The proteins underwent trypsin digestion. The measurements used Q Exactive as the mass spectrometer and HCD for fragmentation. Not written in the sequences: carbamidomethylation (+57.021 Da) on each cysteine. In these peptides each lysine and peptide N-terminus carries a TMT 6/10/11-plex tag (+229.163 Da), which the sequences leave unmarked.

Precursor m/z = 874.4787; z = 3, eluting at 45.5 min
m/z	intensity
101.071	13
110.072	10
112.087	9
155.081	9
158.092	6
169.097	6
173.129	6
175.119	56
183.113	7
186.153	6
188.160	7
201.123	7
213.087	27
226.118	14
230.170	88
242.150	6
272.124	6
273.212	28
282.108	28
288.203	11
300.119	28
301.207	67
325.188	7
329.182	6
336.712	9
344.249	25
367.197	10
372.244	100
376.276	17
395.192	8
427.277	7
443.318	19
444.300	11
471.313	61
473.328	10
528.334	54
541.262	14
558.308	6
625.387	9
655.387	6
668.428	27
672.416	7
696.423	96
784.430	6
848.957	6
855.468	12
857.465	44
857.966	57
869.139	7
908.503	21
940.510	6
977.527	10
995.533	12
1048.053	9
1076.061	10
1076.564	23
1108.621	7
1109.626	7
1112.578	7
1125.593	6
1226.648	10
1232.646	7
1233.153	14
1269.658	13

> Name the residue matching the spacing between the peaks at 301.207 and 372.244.
Gap 71.037: alanine (A), residue mass 71.037.

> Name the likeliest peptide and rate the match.
AAVGPAPDSLQVSAQQAEVELRR (confidence 0.99)

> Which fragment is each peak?
101.071 imm. Q, 112.087 imm. R-NH3, 155.081 internal GP, 158.092 y1-NH3, 169.097 internal PA, 173.129 internal SL-CO, 175.119 y1, 183.113 internal SL-H2O, 201.123 internal SL, 213.087 internal PD, 226.118 internal GPA, 230.170 cleaved tag, 242.150 internal LQ, 273.212 a1, 282.108 internal PDS-H2O, 300.119 internal PDS, 301.207 b1, 325.188 internal AVGP, 329.182 internal SLQ, 336.712 y5^2, 344.249 a2, 372.244 b2, 427.277 y3-NH3, 443.318 a3, 444.300 y3, 471.313 b3, 528.334 b4, 541.262 internal PDSLQ, 625.387 b5, 655.387 y5-NH3, 668.428 a6, 672.416 y5, 696.423 b6, 784.430 y6-NH3, 848.957 y15-NH3^2, 855.468 y7-NH3, 857.465 y15^2, 857.966 y15^2 M+1, 908.503 b8, 977.527 b9-H2O, 995.533 b9, 1076.061 y20^2, 1076.564 y20^2 M+1, 1108.621 b10, 1109.626 b10 M+1, 1125.593 y21^2, 1269.658 y11-NH3